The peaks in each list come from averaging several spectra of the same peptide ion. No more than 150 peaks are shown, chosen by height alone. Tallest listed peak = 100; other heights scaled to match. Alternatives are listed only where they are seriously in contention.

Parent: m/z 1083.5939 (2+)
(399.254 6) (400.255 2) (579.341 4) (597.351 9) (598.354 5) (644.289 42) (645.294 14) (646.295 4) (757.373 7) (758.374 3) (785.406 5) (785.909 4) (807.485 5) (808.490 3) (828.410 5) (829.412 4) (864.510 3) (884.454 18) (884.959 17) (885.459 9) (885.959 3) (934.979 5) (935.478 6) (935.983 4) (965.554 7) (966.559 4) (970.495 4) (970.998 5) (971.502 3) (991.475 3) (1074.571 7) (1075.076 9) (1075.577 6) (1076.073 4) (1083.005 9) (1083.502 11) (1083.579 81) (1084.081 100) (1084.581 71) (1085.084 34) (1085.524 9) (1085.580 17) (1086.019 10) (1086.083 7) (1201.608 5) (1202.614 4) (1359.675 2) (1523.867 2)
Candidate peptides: {"LLATPTPLGTPLYAIPEENR": "99%"}
PTMs: none
Residues the ladder does not order: P5-T6, P7-L8, P11-L12, P16-R20
Interpreted peaks: 644.289 (y5); 757.373 (y6); 828.410 (y7); 991.475 (y8); 1201.608 (y10); 1359.675 (y12); 785.406 (y14^2); 884.454 (y16^2); 934.979 (y17^2); 970.495 (y18^2); 399.254 (b4); 597.351 (b6); 807.485 (b8); 864.510 (b9); 965.554 (b10); 579.341 (b6-18); 1074.571 (precursor-18^2); 1083.579 (precursor^2); 400.255 (b4 isotope); 598.354 (b6 isotope); 645.294 (y5 isotope); 646.295 (y5 2nd isotope); 758.374 (y6 isotope); 785.909 (y14^2 isotope); 808.490 (b8 isotope); 829.412 (y7 isotope); 884.959 (y16^2 isotope); 885.459 (y16^2 2nd isotope); 885.959 (y16^2 3rd isotope); 935.478 (y17^2 isotope); 935.983 (y17^2 2nd isotope); 966.559 (b10 isotope); 970.998 (y18^2 isotope); 971.502 (y18^2 2nd isotope); 1075.076 (precursor-18^2 isotope); 1075.577 (precursor-18^2 2nd isotope); 1076.073 (precursor-18^2 3rd isotope); 1084.081 (precursor^2 isotope); 1084.581 (precursor^2 2nd isotope); 1085.084 (precursor^2 3rd isotope); 1202.614 (y10 isotope)

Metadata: This one is from Zea mays. Fragment ions were generated by CID.